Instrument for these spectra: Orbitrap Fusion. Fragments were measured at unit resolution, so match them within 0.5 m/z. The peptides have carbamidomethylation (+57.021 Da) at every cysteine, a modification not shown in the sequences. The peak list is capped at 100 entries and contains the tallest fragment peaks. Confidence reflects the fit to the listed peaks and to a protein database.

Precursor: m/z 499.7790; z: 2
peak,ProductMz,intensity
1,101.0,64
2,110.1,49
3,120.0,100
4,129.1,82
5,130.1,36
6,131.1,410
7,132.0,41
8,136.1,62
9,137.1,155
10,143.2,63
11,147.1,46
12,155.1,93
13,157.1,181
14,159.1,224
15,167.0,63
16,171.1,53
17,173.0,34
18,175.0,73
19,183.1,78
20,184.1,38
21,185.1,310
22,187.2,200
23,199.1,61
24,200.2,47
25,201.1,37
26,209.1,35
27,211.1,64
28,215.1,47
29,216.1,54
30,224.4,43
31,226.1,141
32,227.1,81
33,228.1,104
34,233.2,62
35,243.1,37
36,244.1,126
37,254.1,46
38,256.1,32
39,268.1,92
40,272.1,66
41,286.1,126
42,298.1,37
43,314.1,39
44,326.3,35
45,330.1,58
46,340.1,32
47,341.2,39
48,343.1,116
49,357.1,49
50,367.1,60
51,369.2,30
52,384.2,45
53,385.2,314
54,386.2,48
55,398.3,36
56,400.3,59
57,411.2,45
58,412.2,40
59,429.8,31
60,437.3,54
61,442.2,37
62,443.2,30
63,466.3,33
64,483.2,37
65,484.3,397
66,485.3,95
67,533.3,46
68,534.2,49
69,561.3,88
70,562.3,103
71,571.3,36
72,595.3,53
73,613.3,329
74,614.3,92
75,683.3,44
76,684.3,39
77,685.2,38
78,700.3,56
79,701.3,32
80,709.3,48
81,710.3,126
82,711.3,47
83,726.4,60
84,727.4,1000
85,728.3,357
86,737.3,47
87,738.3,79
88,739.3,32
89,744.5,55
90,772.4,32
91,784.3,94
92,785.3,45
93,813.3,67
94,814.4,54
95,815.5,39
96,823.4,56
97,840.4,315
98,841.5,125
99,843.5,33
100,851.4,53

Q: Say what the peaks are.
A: y1 at 185.1, y2 at 286.1, y3 at 385.2, y4 at 484.3, y5 at 613.3, y6 at 727.4, y7 at 840.4, b2 at 159.1, b3 at 272.1, y2-H2O at 268.1, y4-H2O at 466.3, y5-H2O at 595.3, y6-NH3 at 710.3, b3-H2O at 254.1, b4-NH3 at 369.2, a2 at 131.1, a3 at 244.1, y4 13C at 485.3, y6-NH3 13C at 711.3, y6 13C at 728.3, y7 13C at 841.5

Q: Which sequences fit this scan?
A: SAINEVVTR(+10.01)
Match confidence: 99%
Other candidates: nothing close

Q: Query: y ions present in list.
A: y1, y2, y3, y4, y5, y6 and y7.